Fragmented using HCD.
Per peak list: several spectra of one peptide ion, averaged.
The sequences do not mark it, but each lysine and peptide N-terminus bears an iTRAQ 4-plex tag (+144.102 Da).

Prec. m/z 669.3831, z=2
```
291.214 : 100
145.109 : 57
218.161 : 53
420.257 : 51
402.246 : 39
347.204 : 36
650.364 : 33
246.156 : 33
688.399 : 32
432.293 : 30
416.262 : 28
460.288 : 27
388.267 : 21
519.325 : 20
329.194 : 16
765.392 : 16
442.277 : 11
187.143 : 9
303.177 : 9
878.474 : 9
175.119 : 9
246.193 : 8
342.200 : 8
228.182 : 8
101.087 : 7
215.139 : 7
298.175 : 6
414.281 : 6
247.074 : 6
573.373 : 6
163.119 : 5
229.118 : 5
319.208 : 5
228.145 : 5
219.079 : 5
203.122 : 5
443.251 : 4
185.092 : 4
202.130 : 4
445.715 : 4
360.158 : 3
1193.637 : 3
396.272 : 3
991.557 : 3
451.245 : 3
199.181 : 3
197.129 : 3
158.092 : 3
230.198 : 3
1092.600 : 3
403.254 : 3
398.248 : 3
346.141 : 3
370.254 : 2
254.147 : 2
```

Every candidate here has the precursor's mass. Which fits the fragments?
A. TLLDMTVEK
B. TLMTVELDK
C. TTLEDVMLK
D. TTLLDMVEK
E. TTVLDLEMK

D - TTLLDMVEK.

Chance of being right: 0.99
What each peak is:
291.214: y1
420.257: y2
519.325: y3
650.364: y4
765.392: y5
878.474: y6
991.557: y7
1092.600: y8
246.156: b1
347.204: b2
460.288: b3
573.373: b4
688.399: b5
402.246: y2-H2O
329.194: b2-H2O
442.277: b3-H2O
218.161: a1
319.208: a2
432.293: a3
187.143: int. TL-CO
197.129: int. TL-H2O
215.139: int. TL
219.079: int. DM-CO
229.118: int. LD
247.074: int. DM
342.200: int. LLD
346.141: int. DMV
360.158: int. LDM
443.251: int. TLLD
145.109: whole tag
403.254: y2-H2O isotope